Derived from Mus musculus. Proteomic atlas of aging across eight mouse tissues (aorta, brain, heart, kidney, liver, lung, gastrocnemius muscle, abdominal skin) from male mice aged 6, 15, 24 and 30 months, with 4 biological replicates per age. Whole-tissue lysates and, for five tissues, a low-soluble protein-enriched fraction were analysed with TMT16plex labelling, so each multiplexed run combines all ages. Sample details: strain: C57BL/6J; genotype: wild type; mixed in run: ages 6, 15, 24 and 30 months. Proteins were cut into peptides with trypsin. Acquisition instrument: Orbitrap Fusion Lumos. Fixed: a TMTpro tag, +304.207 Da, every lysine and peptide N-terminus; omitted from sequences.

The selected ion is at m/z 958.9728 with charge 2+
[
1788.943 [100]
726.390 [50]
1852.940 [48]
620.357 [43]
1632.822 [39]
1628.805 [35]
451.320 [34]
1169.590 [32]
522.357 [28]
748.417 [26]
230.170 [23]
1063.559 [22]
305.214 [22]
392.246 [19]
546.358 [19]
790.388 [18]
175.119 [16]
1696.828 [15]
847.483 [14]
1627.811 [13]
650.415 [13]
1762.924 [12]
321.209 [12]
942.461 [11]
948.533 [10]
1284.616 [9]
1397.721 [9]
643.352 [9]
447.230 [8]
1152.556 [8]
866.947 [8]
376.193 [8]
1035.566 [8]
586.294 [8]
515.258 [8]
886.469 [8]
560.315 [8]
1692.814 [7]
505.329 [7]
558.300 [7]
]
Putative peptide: SLDQVTDM[Oxidation]M[Oxidation]IANSR
Match confidence: secure
Lower-ranked matches: none
Error: +0.3 ppm
Bond coverage: 11 of 13
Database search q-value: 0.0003
Protein match: Partitioning defective 6 homolog beta (Pard6b, Q9JK83)
Position in protein: 227-240
Taxon: Mus musculus
Marked peaks:
[
1788.943 [100] <unknown>
726.390 [50] <unknown>
1852.940 [48] <unknown>
620.357 [43] <b3>
1632.822 [39] <unknown>
1628.805 [35] <unknown>
451.320 [34] <unknown>
1169.590 [32] <unknown>
522.357 [28] <unknown>
748.417 [26] <b4>
230.170 [23] <unknown>
1063.559 [22] <b7>
305.214 [22] <cleaved tag>
392.246 [19] <b1>
546.358 [19] <unknown>
790.388 [18] <y7-CH4SO>
175.119 [16] <y1>
1696.828 [15] <unknown>
847.483 [14] <b5>
1627.811 [13] <unknown>
650.415 [13] <unknown>
1762.924 [12] <unknown>
321.209 [12] <unknown>
942.461 [11] <unknown>
948.533 [10] <b6>
1284.616 [9] <unknown>
1397.721 [9] <unknown>
643.352 [9] <y6-CH4SO>
447.230 [8] <y4>
1152.556 [8] <unknown>
866.947 [8] <unknown>
376.193 [8] <y3>
1035.566 [8] <a7>
586.294 [8] <unknown>
515.258 [8] <unknown>
886.469 [8] <unknown>
560.315 [8] <y5>
1692.814 [7] <unknown>
505.329 [7] <b2>
558.300 [7] <unknown>
]